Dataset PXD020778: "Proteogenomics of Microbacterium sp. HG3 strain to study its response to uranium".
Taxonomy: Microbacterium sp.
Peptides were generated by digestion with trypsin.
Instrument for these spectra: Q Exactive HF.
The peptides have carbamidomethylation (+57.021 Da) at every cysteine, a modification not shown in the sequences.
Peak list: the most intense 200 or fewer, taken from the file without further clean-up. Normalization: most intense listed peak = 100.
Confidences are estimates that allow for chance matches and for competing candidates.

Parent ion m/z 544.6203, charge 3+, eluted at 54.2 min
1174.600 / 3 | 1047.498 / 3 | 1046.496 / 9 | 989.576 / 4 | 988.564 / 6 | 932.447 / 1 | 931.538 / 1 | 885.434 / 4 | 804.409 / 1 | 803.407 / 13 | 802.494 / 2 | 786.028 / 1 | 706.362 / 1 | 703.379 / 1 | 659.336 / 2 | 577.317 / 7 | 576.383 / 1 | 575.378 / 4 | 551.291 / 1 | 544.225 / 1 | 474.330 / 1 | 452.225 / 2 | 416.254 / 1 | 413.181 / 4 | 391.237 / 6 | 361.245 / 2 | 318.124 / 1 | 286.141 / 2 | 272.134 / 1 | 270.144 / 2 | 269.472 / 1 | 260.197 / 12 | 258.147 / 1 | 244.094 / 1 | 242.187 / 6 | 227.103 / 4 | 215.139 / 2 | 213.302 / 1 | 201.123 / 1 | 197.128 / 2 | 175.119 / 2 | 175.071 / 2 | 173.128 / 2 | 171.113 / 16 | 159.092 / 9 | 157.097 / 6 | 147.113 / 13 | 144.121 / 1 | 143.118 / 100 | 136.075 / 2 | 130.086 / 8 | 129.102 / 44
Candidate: GISSLKNEPEWMLK - 99%
Formula: C73H118N18O22S
Calculated monoisotopic mass: 1630.8389 Da
Share of listed intensity explained: 83%
Cleavages seen: 11 of 13
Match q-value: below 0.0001
Residues the ladder does not order: G1-I2, S4-L5
Peaks accounted for: 147.113 y1; 260.197 y2; 391.237 y3; 577.317 y4; 706.362 y5; 803.407 y6; 932.447 y7; 1046.496 y8; 1174.600 y9; 171.113 b2; 258.147 b3; 129.102 y1-H2O; 130.086 y1-NH3; 242.187 y2-H2O; 143.118 a2; 173.128 internal-IS-CO; 175.071 internal-SS; 201.123 internal-IS; 227.103 internal-EP; 244.094 internal-NE; 413.181 internal-PEW; 416.254 internal-SSLK; 544.225 internal-PEWM; 159.092 immonium W; 144.121 a2 iso1; 804.409 y6 iso1; 1047.498 y8 iso1